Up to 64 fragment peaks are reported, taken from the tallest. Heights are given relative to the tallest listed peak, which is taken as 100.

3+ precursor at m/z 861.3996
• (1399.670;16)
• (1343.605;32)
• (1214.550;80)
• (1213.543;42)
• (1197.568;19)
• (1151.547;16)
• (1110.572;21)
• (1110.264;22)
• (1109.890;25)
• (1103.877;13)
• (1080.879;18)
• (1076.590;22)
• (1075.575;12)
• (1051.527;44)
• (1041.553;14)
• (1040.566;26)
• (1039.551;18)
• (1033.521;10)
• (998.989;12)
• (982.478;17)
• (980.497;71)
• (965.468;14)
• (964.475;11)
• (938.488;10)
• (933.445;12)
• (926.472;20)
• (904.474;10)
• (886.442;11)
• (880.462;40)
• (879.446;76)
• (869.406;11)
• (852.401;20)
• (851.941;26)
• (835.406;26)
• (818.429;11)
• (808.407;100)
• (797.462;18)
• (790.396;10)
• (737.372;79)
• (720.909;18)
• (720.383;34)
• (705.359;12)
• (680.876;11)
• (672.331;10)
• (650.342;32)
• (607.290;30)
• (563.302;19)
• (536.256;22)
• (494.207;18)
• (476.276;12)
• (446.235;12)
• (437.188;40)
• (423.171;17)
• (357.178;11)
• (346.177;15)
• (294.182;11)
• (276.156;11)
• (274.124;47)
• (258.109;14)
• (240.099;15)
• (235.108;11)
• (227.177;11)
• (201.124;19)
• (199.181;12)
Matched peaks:
* 276.156 = y2
* 476.276 = y4
* 563.302 = y5
* 650.342 = y6
* 737.372 = y7
* 808.407 = y8
* 879.446 = y9
* 980.497 = y10
* 1051.527 = y11
* 1214.550 = y12
* 1343.605 = y13
* 274.124 = b2
* 437.188 = b3
* 536.256 = b4
* 607.290 = b5
* 720.383 = b6
* 835.406 = b7
* 982.478 = b8
* 790.396 = y8-H2O
* 1033.521 = y11-H2O
* 964.475 = b8-H2O
* 201.124 = int. SL
* 240.099 = int. EQ-H2O
* 258.109 = int. EQ
* 423.171 = int. C[Carbamidomethyl]YV
* 494.207 = int. C[Carbamidomethyl]YVA
Proposed peptide: LC[Carbamidomethyl]YVALDFEQEM[Dioxidation]ATAASSSSLEK [90%]
PTMs: carbamidomethylation on C2 and dioxidation on M12
Elemental formula: C109H172N26O42S2
Mass error: +8.0 ppm
Intensity explained: 58%
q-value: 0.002
Observed mass: 2581.177 Da

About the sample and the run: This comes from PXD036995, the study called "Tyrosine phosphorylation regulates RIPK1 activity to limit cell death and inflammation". The sample was obtained from Homo sapiens. The study asks how tyrosine phosphorylation of RIPK1 regulates TNF-induced cell death and inflammation. For the proteomics part, Flag-tagged human RIPK1 was overexpressed in HEK293T cells and immunoprecipitated to identify associated proteins, including candidate kinases, by LC-MS/MS of excised gel bands. Experimental condition: strain: HEK293T; material: cells; genotype: overexpression of Flag-tagged human RIPK1; treatment: anti-Flag pull-down of Flag-RIPK1; extract: anti-Flag immunoprecipitate, in-gel tryptic digest. The digestion used trypsin. Tandem mass spectra were obtained on Orbitrap Fusion by means of HCD fragmentation.